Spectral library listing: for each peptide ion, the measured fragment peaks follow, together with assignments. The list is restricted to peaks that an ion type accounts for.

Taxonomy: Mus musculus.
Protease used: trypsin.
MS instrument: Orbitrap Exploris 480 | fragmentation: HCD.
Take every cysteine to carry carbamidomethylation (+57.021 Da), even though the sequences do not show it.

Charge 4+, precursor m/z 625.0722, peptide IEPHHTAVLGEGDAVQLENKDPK
110.071 , 14 "H immonium"
129.102 , 27 "y1-18"
130.086 , 7 "y1-17"
147.113 , 21 "y1"
171.113 , 4 "internal-AV"
187.071 , 6 "internal-GE"
215.139 , 43 "a2"
226.154 , 13 "y2-18"
235.119 , 17 "internal-PH"
243.133 , 25 "b2"
244.165 , 100 "y2"
358.174 , 5 "internal-NKD"
359.121 , 5 "internal-GEGD"
372.180 , 6 "internal-PHH"
393.697 , 7 "b7^2"
443.233 , 6 "b8^2"
473.226 , 5 "internal-PHHT"
487.215 , 6 "internal-ENKD"
544.261 , 10 "internal-PHHTA"
643.329 , 15 "internal-PHHTAV"
730.371 , 9 "y6"
750.369 , 8 "y14^2"
768.377 , 5 "b7-18"
786.393 , 7 "b7"
806.913 , 4 "y15^2"
843.456 , 9 "y7"
885.457 , 11 "b8"
954.489 , 6 "y8-17"
971.514 , 11 "y8"
Est. probability: 0.99